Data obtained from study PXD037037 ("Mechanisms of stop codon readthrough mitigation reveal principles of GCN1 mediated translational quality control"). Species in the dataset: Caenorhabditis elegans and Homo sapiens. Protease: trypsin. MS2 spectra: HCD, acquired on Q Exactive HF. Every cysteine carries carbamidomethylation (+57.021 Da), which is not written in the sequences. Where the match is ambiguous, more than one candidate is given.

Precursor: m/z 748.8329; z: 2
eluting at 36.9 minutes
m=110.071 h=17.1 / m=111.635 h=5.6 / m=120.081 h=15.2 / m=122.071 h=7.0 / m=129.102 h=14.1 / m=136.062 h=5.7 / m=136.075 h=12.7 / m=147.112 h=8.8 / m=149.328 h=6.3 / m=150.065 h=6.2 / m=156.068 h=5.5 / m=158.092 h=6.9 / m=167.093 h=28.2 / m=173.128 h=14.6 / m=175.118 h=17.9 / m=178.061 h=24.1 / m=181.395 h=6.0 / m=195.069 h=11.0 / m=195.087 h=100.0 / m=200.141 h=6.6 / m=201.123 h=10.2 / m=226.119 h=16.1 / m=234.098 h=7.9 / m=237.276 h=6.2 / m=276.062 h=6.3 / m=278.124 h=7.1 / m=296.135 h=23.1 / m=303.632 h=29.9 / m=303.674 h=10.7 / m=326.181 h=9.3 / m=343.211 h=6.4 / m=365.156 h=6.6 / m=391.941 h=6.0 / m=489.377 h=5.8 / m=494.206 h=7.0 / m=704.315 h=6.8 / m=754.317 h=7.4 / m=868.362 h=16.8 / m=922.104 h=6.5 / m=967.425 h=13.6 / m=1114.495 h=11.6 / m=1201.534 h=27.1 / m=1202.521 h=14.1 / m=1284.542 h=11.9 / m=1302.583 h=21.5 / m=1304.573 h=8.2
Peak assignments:
mz,ion
175.118,y1 +R
343.211,y3 +PA
868.362,y7
967.425,y8 +V
1114.495,y9 +F
1201.534,y10 +S
1302.583,y11 +T
195.087,b2 +GH
296.135,b3 +T
158.092,y1-NH3
326.181,y3-NH3
278.124,b3-H2O
365.156,b4-H2O
167.093,a2
110.071,immonium H
120.081,immonium F
136.075,immonium Y
Likeliest peptide: GHTSFVN[Deamidated]SCYPAR
Conf.: 0.35
Precursor neutral mass: 1495.651 Da